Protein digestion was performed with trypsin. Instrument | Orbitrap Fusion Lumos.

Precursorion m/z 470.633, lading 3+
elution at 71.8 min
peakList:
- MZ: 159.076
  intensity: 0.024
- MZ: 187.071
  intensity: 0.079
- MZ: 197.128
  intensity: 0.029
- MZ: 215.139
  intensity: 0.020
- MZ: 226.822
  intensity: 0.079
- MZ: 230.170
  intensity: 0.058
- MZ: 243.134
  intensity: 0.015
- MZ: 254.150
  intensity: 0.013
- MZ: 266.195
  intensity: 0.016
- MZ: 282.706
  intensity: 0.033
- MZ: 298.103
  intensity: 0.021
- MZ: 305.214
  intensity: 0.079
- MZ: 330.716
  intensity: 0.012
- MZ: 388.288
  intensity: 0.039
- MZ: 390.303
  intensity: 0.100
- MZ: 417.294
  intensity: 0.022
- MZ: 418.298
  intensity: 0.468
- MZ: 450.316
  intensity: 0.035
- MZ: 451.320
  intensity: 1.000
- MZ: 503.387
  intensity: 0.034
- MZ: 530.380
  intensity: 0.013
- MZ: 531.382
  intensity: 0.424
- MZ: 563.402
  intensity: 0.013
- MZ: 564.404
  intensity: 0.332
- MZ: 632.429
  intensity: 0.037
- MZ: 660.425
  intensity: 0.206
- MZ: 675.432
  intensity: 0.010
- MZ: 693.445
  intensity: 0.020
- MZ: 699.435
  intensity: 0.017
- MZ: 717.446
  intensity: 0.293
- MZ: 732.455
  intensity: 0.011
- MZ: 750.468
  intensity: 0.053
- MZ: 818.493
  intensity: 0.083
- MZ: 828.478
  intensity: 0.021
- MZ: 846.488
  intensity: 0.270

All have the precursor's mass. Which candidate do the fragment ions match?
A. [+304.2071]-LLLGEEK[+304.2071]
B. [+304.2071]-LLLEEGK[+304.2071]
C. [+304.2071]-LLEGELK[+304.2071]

(C)

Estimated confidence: near certain, 99%
Marked peaks:
159.076  EG-CO internal
187.071  EG internal
215.139  LE-CO internal
243.134  LE internal
282.706  y2²⁺
305.214  tag ion
390.303  a1
418.298  b1
451.320  y1
503.387  a2
531.382  b2
564.404  y2
632.429  a3
660.425  b3
675.432  y3-H2O
693.445  y3
699.435  b4-H2O
717.446  b4
732.455  y4-H2O
750.468  y4
818.493  a5
828.478  b5-H2O
846.488  b5